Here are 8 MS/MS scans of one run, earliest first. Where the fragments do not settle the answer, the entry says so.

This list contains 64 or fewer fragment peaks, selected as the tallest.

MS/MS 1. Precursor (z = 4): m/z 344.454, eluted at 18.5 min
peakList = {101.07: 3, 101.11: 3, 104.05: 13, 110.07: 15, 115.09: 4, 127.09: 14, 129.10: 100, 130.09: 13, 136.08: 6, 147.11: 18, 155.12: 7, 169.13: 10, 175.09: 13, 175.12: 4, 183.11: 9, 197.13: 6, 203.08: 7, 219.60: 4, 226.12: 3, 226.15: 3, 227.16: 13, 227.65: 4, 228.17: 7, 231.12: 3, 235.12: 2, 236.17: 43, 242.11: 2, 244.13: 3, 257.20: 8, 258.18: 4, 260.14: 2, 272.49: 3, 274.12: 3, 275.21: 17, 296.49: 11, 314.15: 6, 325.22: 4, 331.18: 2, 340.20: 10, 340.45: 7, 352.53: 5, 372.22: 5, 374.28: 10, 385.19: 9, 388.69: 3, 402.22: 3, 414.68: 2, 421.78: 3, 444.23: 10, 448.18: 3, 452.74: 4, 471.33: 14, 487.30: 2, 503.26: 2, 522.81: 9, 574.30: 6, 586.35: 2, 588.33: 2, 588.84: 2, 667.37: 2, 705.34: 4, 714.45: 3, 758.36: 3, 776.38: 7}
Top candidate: KAMAMKKDPVKK
Match probability: 0.99
Assignments: y1+ (147.11) | y2+ (275.21) | y3+ (374.28) | y4+ (471.33) | y4++ (236.17) | y5+ (586.35) | y6+ (714.45) | y7++ (421.78) | y8++ (487.30) | y9++ (522.81) | y10++ (588.33) | b3+ (331.18) | b4+ (402.22) | b8++ (452.74) | y1-H2O+ (129.10) | y1-NH3+ (130.09) | y2-H2O+ (257.20) | y2-NH3+ (258.18) | y4-NH3++ (227.65) | b2-NH3+ (183.11) | b3-NH3+ (314.15) | b4-NH3+ (385.19) | b8-NH3++ (444.23) | a1+ (101.11) | parent-NH3++++ (340.20) | int. PV-CO (169.13) | int. AM-CO (175.09) | int. PV (197.13) | int. AM (203.08) | int. VK (228.17) | int. KD (244.13) | int. MK (260.14) | int. AMA (274.12) | int. PVK (325.22) | int. KKD (372.22) | int. MKKD (503.26) | M immonium (104.05) | parent-NH3++++ 13C (340.45) | y10++ 13C (588.84)

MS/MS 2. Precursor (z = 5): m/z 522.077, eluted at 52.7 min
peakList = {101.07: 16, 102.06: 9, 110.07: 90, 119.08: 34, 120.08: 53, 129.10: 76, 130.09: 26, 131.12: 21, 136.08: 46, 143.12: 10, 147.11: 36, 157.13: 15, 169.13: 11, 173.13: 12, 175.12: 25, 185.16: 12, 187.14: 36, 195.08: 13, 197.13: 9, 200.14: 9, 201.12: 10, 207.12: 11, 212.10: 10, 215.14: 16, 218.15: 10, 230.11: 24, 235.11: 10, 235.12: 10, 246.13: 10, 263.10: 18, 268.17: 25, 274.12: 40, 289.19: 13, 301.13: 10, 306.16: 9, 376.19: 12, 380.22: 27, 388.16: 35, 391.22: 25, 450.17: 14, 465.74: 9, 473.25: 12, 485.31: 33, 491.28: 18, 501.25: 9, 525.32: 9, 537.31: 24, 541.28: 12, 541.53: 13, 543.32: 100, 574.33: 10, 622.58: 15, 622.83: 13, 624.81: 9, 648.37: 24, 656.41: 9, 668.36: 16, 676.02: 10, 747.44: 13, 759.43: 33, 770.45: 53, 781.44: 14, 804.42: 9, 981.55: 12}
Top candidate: TQTIHSTYSHQQVIPHVYPVAAK isolated at M+1
Match probability: 0.90
Assignments: y1+ (147.11) | y2+ (218.15) | y3+ (289.19) | y5+ (485.31) | y6+ (648.37) | y7+ (747.44) | y9+ (981.55) | y9++ (491.28) | b2+ (230.11) | y1-H2O+ (129.10) | y1-NH3+ (130.09) | y2-H2O+ (200.14) | y2-NH3+ (201.12) | b2-H2O+ (212.10) | b7-H2O++ (376.19) | int. PVA (268.17) | int. YSH (388.16) | Q immonium (101.07) | H immonium (110.07) | Y immonium (136.08)

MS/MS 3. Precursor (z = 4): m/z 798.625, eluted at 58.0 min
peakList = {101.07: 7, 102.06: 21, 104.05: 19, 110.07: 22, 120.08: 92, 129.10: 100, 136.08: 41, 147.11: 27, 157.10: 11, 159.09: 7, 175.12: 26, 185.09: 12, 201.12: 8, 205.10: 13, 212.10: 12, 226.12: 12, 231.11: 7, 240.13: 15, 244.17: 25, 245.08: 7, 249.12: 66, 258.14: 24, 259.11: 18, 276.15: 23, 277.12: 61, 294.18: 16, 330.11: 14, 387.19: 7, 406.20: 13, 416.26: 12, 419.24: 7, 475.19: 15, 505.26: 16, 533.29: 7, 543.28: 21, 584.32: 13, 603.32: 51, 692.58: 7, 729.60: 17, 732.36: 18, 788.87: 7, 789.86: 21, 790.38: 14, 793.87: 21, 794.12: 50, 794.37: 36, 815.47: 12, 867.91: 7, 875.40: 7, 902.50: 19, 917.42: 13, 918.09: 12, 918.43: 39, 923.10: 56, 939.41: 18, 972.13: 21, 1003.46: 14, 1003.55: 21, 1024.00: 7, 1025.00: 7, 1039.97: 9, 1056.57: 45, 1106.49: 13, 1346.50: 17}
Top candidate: EFFPNHQWVKEETQEDKDC[Carbamidomethyl]PIKEEK isolated at M+1
Match probability: 0.85
Runners-up: other 0.15
Assignments: y1+ (147.11) | y2+ (276.15) | y4+ (533.29) | y15++ (939.41) | y16++ (1003.46) | y22+++ (923.10) | y22++++ (692.58) | y23+++ (972.13) | b2+ (277.12) | y1-H2O+ (129.10) | y2-H2O+ (258.14) | y3-H2O+ (387.19) | b2-H2O+ (259.11) | a1+ (102.06) | a2+ (249.12) | parent-H2O++++ (793.87) | parent-NH3++++ (794.12) | Q immonium (101.07) | H immonium (110.07) | F immonium (120.08) | W immonium (159.09) | parent-NH3++++ 13C (794.37)

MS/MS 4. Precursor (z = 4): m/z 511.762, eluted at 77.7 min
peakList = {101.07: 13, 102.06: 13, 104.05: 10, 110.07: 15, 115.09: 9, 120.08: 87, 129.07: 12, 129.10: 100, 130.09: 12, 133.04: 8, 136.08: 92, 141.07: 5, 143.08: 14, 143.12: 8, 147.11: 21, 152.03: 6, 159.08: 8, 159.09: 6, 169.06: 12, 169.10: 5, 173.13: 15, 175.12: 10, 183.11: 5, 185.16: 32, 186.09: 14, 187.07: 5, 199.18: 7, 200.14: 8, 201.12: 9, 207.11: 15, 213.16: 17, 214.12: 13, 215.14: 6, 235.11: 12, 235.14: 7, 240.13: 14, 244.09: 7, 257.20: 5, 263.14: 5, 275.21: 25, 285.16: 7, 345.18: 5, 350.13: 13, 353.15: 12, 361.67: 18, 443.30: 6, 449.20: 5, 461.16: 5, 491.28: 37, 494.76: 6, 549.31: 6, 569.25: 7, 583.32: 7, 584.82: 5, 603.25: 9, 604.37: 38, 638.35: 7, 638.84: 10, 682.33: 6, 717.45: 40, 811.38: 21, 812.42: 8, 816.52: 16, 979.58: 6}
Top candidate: GQKC[Carbamidomethyl]EFQDAYVLLSEKK isolated at M+1
Match probability: 0.90
Assignments: y1+ (147.11) | y2+ (275.21) | y4+ (491.28) | y5+ (604.37) | y6+ (717.45) | y7+ (816.52) | y8+ (979.58) | y10++ (583.32) | b2+ (186.09) | b5+ (603.25) | y1-H2O+ (129.10) | y1-NH3+ (130.09) | y2-H2O+ (257.20) | y11-H2O++ (638.35) | y11-NH3++ (638.84) | b2-NH3+ (169.06) | int. DA-CO (159.08) | int. LS-CO (173.13) | int. LS-H2O (183.11) | int. VL-CO (185.16) | int. DA (187.07) | int. LS (201.12) | int. AY-CO (207.11) | int. VL (213.16) | int. AY (235.11) | int. YV-CO (235.14) | int. QD (244.09) | int. YV (263.14) | int. SEK (345.18) | int. DAY (350.13) | int. DAYV (449.20) | Q immonium (101.07) | E immonium (102.06) | F immonium (120.08) | C(cam) immonium (133.04) | Y immonium (136.08)

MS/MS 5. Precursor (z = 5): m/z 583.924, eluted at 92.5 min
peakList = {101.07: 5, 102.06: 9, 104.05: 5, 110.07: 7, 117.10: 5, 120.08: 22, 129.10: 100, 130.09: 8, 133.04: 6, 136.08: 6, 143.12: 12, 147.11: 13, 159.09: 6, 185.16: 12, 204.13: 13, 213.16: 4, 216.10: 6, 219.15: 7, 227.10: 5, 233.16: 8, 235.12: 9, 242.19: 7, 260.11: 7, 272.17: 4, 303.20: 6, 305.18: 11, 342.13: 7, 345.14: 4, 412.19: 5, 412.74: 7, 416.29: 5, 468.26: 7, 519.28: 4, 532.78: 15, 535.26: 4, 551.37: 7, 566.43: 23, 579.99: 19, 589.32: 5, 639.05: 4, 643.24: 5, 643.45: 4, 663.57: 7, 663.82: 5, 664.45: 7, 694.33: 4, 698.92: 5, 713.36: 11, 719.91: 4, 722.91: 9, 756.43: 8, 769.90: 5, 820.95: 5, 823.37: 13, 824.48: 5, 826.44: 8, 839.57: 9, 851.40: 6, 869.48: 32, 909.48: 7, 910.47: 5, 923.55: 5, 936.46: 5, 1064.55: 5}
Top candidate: IKPHLMSQELPEDWDKQPVKVLVGK isolated at M+1
Match probability: 0.90
Assignments: y1+ (147.11) | y2+ (204.13) | y3+ (303.20) | y4+ (416.29) | y6+ (643.45) | y8+ (839.57) | y12++ (698.92) | y13++ (756.43) | y14++ (820.95) | y15++ (869.48) | y15+++ (579.99) | b2+ (242.19) | b8++ (468.26) | b9+ (1064.55) | b9++ (532.78) | b10++ (589.32) | y1-H2O+ (129.10) | y1-NH3+ (130.09) | int. PED (342.13) | int. SQE (345.14) | int. PEDWD (643.24) | int. PHLMSQ (694.33) | Q immonium (101.07) | E immonium (102.06) | M immonium (104.05) | H immonium (110.07) | W immonium (159.09)

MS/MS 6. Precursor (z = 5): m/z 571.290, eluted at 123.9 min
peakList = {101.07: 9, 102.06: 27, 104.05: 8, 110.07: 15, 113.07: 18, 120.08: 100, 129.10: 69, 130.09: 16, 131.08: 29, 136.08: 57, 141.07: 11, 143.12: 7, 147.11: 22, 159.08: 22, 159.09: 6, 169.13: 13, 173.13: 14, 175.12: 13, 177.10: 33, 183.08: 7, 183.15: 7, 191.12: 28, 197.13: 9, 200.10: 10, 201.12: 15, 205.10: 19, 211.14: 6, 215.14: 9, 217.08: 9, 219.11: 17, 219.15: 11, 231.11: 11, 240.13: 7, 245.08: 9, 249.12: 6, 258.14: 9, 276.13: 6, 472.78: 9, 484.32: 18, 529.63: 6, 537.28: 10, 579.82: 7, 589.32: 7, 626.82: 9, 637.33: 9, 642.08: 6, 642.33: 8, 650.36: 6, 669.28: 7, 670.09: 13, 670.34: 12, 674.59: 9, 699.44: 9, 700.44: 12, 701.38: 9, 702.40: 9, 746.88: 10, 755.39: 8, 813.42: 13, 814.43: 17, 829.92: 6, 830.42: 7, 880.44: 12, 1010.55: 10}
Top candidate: GTEDELDKYSEALKDAQEKLELAEK
Match probability: 0.90
Assignments: y1+ (147.11) | y5+ (589.32) | y6+ (702.40) | y10++ (579.82) | y11++ (637.33) | y12++ (701.38) | b2+ (159.08) | y1-H2O+ (129.10) | y1-NH3+ (130.09) | y2-H2O+ (258.14) | b2-H2O+ (141.07) | a2+ (131.08) | Q immonium (101.07) | E immonium (102.06) | Y immonium (136.08)

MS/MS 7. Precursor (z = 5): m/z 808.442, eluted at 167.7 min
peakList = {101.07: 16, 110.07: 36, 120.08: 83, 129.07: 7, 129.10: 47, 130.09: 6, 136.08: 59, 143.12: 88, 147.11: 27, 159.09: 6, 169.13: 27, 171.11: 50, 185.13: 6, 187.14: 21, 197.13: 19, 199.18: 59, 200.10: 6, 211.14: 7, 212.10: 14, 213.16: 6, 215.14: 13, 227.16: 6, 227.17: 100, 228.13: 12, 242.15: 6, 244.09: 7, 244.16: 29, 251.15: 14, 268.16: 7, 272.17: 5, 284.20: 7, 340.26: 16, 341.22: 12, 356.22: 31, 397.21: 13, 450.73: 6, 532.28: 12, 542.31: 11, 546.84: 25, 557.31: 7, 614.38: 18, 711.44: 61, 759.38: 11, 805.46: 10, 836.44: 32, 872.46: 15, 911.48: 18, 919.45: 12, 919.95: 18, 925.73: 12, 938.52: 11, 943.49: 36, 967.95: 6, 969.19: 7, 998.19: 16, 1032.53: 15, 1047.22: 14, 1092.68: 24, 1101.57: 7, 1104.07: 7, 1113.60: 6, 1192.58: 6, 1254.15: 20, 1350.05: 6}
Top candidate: LLLPVAEYFSGVQLPPHLSPFVTEKEGDYVPPEKLK isolated at M+1
Match probability: 0.60
Runners-up: other 0.40
Assignments: y1+ (147.11) | y5+ (614.38) | y6+ (711.44) | y6++ (356.22) | y22++ (1254.15) | y22+++ (836.44) | b2+ (227.17) | b3+ (340.26) | y1-H2O+ (129.10) | y1-NH3+ (130.09) | a2+ (199.18) | int. VA-CO (143.12) | int. PV-CO (169.13) | int. VA (171.11) | int. PV (197.13) | int. LP (211.14) | int. VQ (228.13) | int. QL (242.15) | int. HL (251.15) | int. PVA (268.16) | int. VQL (341.22) | int. PVAE (397.21) | int. PPHLS (532.28) | Q immonium (101.07) | H immonium (110.07) | F immonium (120.08) | Y immonium (136.08)

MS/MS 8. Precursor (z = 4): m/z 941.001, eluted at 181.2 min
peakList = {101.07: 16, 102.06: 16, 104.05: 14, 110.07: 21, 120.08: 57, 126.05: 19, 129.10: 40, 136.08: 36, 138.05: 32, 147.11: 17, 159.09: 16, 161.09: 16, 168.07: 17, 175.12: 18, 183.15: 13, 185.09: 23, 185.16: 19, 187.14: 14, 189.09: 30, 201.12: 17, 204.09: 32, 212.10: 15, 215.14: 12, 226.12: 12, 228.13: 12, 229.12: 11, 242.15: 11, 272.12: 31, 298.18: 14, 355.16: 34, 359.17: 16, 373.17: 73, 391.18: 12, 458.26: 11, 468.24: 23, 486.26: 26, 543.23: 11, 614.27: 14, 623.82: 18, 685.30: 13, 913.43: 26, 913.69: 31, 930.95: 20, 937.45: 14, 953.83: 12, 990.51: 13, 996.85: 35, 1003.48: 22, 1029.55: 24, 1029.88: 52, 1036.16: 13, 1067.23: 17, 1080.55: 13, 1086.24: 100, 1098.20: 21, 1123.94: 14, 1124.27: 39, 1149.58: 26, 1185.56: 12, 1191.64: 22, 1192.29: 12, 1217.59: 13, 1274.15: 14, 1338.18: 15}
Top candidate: STTTIGLVQALGAHLYQNVFAC[Carbamidomethyl]VRQPSQGPTFGIK isolated at M+1
Match probability: 0.90
Assignments: y1+ (147.11) | y22++ (1274.15) | y24++ (1338.18) | y26+++ (953.83) | y28+++ (1029.55) | y29+++ (1067.23) | y30+++ (1086.24) | y31+++ (1123.94) | b2+ (189.09) | b4+ (391.18) | y1-H2O+ (129.10) | b3-H2O+ (272.12) | b4-H2O+ (373.17) | b5-H2O+ (486.26) | a2+ (161.09) | int. ALG (242.15) | Q immonium (101.07) | H immonium (110.07) | F immonium (120.08) | Y immonium (136.08) | y28+++ 13C (1029.88) | y31+++ 13C (1124.27)

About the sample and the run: Taxonomy: Homo sapiens. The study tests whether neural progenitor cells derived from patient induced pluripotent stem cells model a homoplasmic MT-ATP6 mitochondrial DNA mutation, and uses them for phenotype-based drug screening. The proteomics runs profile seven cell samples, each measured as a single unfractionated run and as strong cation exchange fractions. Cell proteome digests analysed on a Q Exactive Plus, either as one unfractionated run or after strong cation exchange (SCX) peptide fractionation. Protein digestion was performed with trypsin. Dissociation method: HCD.